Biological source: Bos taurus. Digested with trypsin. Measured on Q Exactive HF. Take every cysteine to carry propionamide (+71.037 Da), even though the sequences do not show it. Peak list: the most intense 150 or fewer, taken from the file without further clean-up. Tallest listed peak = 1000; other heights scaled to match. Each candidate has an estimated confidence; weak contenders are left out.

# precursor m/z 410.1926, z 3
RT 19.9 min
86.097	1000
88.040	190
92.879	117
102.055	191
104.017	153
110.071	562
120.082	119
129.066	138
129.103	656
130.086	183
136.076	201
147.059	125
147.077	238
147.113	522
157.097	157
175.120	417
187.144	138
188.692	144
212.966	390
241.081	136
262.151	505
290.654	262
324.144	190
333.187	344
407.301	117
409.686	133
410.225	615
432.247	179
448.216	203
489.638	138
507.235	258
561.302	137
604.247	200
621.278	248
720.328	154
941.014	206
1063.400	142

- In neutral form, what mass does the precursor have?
  1227.556 Da [(m/z − 1.00728) × 3].

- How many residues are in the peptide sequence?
  The peptide is 10 residues long.

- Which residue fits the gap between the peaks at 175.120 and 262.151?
  The spacing of 87.031 matches serine (S), whose residue mass is 87.032.

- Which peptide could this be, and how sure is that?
  WHQGVNCASR (99%)

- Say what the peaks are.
  110.07: H immonium
175.12: y1
262.15: y2
324.14: b2
333.19: y3
507.24: y4
604.25: y5-NH3
621.28: y5

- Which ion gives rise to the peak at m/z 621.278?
  Ion: y5. m/z: 621.278. Corresponds to the last 5 residues (NCASR), charge 1+.

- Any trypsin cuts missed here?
  No missed cleavages.

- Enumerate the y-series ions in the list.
  y1, y2, y3, y4 and y5.

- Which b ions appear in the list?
  b2.